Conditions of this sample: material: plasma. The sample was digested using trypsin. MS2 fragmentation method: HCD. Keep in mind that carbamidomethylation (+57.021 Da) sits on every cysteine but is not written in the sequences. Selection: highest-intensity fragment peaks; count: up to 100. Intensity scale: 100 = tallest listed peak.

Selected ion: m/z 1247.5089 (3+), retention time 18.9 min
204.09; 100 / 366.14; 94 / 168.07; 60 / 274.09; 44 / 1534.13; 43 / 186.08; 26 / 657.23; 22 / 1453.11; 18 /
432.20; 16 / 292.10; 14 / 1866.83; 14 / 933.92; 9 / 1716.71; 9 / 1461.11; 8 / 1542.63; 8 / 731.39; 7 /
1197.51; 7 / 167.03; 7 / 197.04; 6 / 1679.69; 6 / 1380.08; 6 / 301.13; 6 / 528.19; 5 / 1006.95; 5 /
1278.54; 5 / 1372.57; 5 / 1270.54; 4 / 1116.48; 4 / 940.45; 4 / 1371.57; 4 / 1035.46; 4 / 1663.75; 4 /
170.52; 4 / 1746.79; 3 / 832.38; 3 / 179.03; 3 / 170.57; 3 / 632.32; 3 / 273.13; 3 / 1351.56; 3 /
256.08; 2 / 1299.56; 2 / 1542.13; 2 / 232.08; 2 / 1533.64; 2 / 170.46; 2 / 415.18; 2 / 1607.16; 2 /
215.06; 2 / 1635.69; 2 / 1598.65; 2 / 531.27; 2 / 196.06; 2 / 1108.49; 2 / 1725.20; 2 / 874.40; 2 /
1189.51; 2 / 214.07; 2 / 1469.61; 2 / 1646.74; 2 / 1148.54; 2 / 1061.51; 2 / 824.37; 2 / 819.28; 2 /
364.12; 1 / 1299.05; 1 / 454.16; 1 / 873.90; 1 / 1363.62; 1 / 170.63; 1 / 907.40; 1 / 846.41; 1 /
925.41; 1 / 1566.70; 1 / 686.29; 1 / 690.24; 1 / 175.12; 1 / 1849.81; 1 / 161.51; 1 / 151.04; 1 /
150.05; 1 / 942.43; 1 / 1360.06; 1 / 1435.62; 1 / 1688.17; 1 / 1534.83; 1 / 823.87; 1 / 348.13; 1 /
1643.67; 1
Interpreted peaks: 175.12 (y1); 432.20 (y3); 531.27 (y4); 632.32 (y5); 731.39 (y6); 846.41 (y7); 1061.51 (y9); 1148.54 (y10); 1363.62 (y12); 301.13 (b2); 415.18 (y3-NH3); 273.13 (a2); 168.07 (oxonium HexNAc-2H2O); 186.08 (oxonium HexNAc-H2O); 204.09 (oxonium HexNAc); 366.14 (oxonium HexHexNAc); 528.19 (oxonium Hex2HexNAc); 832.38 (Y0++); 933.92 (Y1++); 1006.95 (Y1+Fuc++); 1035.46 (Y2++); 1108.49 (Y2+Fuc++); 1197.51 (Y4++); 1278.54 (Y5++); 1663.75 (Y0); 1866.83 (Y1)
Peptide matches:
#1 HYTNSSQDVTVPCR plus an N-glycan near 2077 Da; its composition is open (confidence 90%)